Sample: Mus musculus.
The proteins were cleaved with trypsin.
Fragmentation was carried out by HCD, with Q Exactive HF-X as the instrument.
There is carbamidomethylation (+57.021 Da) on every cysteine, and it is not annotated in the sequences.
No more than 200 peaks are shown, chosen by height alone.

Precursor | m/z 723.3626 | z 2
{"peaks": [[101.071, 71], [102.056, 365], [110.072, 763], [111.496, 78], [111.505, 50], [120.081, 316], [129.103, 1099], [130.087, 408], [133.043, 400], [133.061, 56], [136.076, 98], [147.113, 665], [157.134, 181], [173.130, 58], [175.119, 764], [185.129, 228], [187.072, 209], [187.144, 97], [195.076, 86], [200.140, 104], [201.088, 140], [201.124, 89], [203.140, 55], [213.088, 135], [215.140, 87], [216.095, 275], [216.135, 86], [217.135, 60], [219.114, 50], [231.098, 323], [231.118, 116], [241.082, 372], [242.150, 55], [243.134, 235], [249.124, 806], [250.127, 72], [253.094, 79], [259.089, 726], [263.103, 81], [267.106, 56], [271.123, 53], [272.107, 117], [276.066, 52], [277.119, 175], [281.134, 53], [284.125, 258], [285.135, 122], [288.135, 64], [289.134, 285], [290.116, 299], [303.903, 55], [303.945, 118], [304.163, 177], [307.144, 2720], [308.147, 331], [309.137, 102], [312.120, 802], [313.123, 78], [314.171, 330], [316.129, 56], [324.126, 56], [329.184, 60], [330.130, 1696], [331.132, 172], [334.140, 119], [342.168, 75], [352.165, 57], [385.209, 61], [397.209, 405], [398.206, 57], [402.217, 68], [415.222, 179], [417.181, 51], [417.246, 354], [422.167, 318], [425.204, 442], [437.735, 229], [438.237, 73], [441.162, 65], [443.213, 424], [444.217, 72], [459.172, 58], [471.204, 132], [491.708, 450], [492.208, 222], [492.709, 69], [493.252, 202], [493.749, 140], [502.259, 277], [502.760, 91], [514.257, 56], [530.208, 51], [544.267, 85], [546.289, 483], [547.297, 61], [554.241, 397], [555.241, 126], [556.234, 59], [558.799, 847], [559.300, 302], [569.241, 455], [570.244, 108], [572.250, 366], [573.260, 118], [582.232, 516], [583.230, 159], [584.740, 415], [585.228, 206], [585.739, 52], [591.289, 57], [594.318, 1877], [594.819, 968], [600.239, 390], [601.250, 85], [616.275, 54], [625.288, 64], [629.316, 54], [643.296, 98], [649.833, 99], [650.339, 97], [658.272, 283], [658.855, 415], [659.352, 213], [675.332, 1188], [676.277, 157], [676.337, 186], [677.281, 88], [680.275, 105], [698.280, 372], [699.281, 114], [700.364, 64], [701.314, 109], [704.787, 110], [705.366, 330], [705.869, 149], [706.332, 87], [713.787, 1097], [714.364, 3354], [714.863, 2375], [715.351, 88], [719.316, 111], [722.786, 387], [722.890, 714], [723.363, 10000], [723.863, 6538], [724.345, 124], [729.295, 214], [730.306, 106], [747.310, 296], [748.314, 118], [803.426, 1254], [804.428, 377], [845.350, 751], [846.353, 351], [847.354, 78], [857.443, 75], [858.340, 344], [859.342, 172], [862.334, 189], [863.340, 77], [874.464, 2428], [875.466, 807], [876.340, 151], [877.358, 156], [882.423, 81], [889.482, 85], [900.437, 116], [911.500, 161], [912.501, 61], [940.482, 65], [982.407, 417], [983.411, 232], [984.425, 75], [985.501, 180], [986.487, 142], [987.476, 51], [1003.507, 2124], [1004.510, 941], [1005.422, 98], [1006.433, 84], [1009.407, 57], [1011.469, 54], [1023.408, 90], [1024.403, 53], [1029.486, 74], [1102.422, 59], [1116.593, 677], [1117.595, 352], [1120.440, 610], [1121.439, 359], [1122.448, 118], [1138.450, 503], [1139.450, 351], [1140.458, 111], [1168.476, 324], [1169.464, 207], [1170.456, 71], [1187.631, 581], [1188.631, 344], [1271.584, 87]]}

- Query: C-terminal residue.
  Arginine (R)

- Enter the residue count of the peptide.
  Peptide length = 12 residues.

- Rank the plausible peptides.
  EEALEAKEELER - 99%

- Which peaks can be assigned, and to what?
  102.056,a1
157.134,int(AL-CO)
175.119,y1
185.129,int(AL)
200.140,int(AK)
201.088,int(EA)
215.140,int(LE-CO)
231.098,a2
241.082,b2-H2O
243.134,int(LE)
304.163,y2
312.120,b3-H2O
313.123,b3-H2O isotope
314.171,int(EAL)
329.184,int(EAK)
330.130,b3
331.132,b3 isotope
385.209,int(ALEA)
402.217,y6++
415.222,a4
417.246,y3
425.204,b4-H2O
437.735,y7++
438.237,y7++ isotope
443.213,b4
444.217,b4 isotope
493.252,y8-H2O++
493.749,y8-H2O++ isotope
502.259,y8++
502.760,y8++ isotope
546.289,y4
547.297,y4 isotope
554.241,b5-H2O
555.241,b5-H2O isotope
558.799,y9++
559.300,y9++ isotope
594.318,y10++
594.819,y10++ isotope
625.288,b6-H2O
643.296,b6
649.833,y11-H2O++
650.339,y11-H2O++ isotope
675.332,y5
676.337,y5 isotope
723.363,precursor++
723.863,precursor++ isotope
803.426,y6
804.428,y6 isotope
857.443,y7-NH3
874.464,y7
875.466,y7 isotope
882.423,b8-H2O
900.437,b8
985.501,y8-H2O
986.487,y8-NH3
1003.507,y8
1004.510,y8 isotope
1011.469,b9-H2O
1029.486,b9
1116.593,y9
1117.595,y9 isotope
1187.631,y10
1188.631,y10 isotope

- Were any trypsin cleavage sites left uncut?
  missed=1; after K7.